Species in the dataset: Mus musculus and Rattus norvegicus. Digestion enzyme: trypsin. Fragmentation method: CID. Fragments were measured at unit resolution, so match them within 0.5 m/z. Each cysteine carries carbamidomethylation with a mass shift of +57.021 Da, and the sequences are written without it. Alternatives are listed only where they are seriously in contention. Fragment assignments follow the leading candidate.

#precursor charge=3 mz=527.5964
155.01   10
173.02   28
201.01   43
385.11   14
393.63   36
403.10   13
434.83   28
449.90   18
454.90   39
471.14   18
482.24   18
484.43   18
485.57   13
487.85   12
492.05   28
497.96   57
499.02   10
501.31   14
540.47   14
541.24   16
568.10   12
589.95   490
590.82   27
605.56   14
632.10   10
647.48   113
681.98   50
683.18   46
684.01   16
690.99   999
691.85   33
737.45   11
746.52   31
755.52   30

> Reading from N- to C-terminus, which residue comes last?
Arginine [R].

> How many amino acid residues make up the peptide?
14 amino acid residues.

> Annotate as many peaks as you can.
y7++	434.83
y10++	589.95
y10+++	393.63
y12++	690.99
y13++	755.52
b2	201.01
y12-H2O++	681.98
y13-H2O++	746.52
a2	173.02
b12++ or y11++	647.48

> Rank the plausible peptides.
AESDPNVRTEGHLR - confident, 99%

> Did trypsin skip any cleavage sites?
After R8; 1 in total.

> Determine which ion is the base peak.
The peak at m/z 690.99 is the ion y12++, which here means the last 12 residues (SDPNVRTEGHLR), charge 2+.